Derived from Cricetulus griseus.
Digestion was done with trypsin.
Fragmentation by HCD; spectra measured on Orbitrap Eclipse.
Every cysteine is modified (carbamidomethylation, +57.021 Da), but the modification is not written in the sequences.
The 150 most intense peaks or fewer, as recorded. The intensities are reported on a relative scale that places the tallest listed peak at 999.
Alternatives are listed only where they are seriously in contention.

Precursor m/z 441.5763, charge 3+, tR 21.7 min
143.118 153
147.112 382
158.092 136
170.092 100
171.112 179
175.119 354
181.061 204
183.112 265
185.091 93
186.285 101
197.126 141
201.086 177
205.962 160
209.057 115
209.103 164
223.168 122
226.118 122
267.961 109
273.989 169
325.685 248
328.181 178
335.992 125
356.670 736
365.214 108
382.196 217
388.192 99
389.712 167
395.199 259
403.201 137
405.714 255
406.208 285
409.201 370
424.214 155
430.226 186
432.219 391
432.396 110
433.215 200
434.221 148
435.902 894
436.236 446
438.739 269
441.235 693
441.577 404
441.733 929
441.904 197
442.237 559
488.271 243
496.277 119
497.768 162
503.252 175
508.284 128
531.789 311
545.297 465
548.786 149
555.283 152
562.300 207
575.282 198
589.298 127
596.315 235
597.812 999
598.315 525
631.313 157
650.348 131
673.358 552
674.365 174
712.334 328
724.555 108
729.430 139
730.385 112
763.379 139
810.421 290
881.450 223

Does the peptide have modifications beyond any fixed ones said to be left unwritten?
Negative.

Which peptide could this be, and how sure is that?
- KAEIAHQLQER, confident

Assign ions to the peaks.
158.092 = y1-17, 175.119 = y1, 183.112 = b2-17, 201.086 = internal-AE, 209.103 = internal-AH, 325.685 = b6^2, 328.181 = y5-18^2, 389.712 = b7^2, 405.714 = y6^2, 432.219 = y3, 435.902 = p-17^3, 436.236 = p-17^3 13C, 441.577 = p^3, 496.277 = b5-17, 497.768 = y8^2, 545.297 = y4, 562.300 = y9^2, 589.298 = y10-17^2, 597.812 = y10^2, 598.315 = y10^2 13C, 650.348 = b6, 673.358 = y5, 674.365 = y5 13C, 810.421 = y6, 881.450 = y7

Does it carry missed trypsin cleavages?
The number of missed sites is 1: after K1.

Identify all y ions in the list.
y1, y3, y4, y5, y6, y7, y8, y9 and y10.